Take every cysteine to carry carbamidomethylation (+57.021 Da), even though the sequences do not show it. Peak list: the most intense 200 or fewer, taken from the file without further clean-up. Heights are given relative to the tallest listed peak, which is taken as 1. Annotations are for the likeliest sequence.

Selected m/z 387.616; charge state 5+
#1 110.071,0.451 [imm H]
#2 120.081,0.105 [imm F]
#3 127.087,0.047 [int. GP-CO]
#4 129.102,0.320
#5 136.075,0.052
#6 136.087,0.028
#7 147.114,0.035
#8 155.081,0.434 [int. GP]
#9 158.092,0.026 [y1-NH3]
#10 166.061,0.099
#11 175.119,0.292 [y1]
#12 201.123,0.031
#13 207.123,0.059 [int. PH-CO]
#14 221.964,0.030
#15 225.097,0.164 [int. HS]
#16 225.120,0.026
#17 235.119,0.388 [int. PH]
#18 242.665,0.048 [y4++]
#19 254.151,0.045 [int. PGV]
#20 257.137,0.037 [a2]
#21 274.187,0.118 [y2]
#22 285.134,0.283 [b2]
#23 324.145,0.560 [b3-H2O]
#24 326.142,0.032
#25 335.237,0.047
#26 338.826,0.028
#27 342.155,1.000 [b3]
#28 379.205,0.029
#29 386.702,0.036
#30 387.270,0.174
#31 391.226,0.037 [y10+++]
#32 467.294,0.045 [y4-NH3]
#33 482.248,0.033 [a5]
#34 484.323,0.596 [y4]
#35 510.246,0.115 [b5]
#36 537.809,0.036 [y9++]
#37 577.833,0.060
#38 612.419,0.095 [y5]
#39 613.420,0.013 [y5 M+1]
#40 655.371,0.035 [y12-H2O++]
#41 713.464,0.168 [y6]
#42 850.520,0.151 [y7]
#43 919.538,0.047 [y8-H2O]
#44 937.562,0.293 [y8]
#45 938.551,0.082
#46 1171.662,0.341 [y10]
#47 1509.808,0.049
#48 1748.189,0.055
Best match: HFGPAPGVPHSHTKPLVR
Estimated confidence: high
Molecular formula: C89H136N28O21
Theoretical neutral mass: 1933.0435 Da
Backbone bonds with an ion: 12 of 17
Observed mass: 1933.044 Da

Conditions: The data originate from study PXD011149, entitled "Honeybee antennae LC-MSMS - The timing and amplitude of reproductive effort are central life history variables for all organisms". This one is from Apis mellifera. Proteins were digested with trypsin. Which instrument? Q Exactive.